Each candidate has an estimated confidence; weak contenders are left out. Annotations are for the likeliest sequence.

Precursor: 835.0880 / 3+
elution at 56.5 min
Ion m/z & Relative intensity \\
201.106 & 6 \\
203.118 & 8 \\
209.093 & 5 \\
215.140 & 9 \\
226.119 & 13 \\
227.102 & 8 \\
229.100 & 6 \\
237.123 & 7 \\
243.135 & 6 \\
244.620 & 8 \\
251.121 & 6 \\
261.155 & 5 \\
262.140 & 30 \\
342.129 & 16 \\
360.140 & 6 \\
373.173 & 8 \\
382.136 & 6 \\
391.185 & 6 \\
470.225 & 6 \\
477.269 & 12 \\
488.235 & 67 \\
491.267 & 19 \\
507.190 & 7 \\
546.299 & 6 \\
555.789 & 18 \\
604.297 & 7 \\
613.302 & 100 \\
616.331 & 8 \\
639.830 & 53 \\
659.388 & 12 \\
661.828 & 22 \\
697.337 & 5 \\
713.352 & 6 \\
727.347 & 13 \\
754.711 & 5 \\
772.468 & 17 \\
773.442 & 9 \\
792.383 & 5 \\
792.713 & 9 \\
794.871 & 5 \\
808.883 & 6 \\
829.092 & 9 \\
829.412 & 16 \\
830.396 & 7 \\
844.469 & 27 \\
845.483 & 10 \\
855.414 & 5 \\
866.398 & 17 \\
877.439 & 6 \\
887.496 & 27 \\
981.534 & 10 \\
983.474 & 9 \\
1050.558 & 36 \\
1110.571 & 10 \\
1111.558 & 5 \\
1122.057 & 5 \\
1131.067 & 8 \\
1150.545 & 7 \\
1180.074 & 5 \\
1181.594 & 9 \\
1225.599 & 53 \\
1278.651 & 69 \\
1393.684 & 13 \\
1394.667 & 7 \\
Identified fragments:
internal-PM-CO 201.106
a2 215.140
internal-PM 229.100
b2 243.135
y2 261.155
internal-EDP 342.129
y3-NH3 373.173
internal-HED 382.136
b8^2+ 491.267
internal-DPMY 507.190
y4 546.299
b9^2+ 555.789
b10-H2O^2+ 604.297
b10^2+ 613.302
y10^2+ 639.830
y5 659.388
b11^2+ 661.828
y11^2+ 697.337
b12^2+ 727.347
y6 772.468
b13^2+ 808.883
p-NH3^3+ 829.412
y13^2+ 830.396
b7 844.469
b14^2+ 866.398
y7 887.496
b8 981.534
y8 1050.558
b9 1110.571
b18^2+ 1122.057
y18^2+ 1131.067
y9 1181.594
b10 1225.599
y10 1278.651
y11 1393.684
Top candidate: LEQFRVAHEDPMYDIIRENK
Estimated confidence: 99%
Other candidates: none in contention
Elemental formula: C110H171N31O34S
Share of listed intensity explained: 69%
Bond coverage: 12 of 19
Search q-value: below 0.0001
Protein: Retinitis pigmentosa 9 protein homolog (rp9, P97762)
Residues: 122-141
Species: Mus musculus

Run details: Sample origin: Mus musculus. Sample details: strain: NRAS-mutated mouse melanoma cells; material: cultured melanoma cells; medium: HAM F-12 with 10% fetal bovine serum; extract: anti-ARAF immunoprecipitation, on-bead tryptic digest. The proteins underwent trypsin digestion. The peptide ions were fragmented by HCD; the mass spectrometer was Q Exactive HF-X.